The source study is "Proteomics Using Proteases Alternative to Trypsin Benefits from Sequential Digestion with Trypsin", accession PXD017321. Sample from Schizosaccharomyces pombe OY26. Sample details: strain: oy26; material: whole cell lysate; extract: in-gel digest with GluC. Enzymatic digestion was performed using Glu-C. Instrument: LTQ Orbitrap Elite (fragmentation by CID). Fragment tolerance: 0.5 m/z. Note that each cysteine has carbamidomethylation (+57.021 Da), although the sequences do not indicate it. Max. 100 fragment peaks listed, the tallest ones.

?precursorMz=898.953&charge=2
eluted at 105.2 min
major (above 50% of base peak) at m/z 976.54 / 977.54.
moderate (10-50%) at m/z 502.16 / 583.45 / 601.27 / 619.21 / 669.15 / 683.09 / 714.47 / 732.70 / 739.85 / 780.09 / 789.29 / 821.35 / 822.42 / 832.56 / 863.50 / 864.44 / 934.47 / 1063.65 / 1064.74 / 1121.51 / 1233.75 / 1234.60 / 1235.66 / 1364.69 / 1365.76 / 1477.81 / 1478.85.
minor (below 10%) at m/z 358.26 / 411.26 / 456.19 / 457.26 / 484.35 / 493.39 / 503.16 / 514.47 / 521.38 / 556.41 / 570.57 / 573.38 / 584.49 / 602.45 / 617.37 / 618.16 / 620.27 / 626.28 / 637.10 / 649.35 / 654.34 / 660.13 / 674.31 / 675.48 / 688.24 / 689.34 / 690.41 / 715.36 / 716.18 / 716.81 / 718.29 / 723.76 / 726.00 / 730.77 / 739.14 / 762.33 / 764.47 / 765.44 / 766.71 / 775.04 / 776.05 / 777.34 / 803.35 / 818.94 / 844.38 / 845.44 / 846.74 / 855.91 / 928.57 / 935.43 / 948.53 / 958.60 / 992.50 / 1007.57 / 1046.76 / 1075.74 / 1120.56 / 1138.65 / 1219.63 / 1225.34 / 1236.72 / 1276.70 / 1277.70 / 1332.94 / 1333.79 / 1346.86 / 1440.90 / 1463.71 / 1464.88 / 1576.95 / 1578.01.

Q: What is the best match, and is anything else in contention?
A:
1. MLLYKDVISGDELVSD | 99%

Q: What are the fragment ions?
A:
976.54 b8+
977.54 b8+ 13C
863.50 b7+
821.35 y8+
683.09 b12++
1364.69 b12+
1063.65 b9+
1477.81 b13+
822.42 y8+ 13C
1365.76 b12+ 13C
1478.85 b13+ 13C
864.44 b7+ 13C
1064.74 b9+ 13C
934.47 y9+
832.56 b15++
1235.66 b11+
521.38 b4+
649.35 b5+
358.26 b3+
1120.56 b10+
1576.95 b14+
1236.72 b11+ 13C
935.43 y9+ 13C
764.47 b6+
1276.70 y12+
803.35 y8-H2O+
493.39 a4+
845.44 b7-H2O+
1277.70 y12+ 13C
958.60 b8-H2O+

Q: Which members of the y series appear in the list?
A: y8, y9 and y12.